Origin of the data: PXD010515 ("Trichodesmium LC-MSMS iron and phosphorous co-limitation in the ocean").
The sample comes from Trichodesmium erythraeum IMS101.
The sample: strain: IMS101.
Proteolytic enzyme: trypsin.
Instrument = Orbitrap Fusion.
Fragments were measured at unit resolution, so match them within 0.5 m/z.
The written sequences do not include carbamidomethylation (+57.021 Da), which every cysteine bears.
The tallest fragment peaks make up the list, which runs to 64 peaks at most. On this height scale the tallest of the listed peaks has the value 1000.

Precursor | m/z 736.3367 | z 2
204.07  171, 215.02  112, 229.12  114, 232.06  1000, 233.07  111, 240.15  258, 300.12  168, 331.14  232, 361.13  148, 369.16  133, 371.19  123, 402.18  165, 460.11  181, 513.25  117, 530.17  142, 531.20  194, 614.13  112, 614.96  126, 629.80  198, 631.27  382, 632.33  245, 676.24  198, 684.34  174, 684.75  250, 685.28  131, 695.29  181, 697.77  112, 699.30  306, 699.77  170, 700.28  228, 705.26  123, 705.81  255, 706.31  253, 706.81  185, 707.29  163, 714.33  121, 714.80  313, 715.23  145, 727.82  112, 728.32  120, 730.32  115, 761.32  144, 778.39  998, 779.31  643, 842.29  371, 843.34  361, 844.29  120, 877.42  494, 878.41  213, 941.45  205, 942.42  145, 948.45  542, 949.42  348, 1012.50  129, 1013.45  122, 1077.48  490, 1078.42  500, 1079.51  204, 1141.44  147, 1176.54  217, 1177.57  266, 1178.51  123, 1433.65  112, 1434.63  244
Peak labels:
  695.29 y6
  842.29 y7
  941.45 y8
  1012.50 y9
  1141.44 y10
  232.06 b2
  331.14 b3
  460.11 b4
  531.20 b5
  361.13 y3-H2O
  513.25 b5-H2O
  204.07 a2
  942.42 y8 isotope
Sequences that fit:
- ACVEAVFTQSGM[+15.9949]R	99%
Mods: oxidation on M12
Chemical formula: C60H98N18O21S2
Theoretical neutral mass: 1470.6595 Da
Intensity explained: 21%
Bonds covered: 6 of 12
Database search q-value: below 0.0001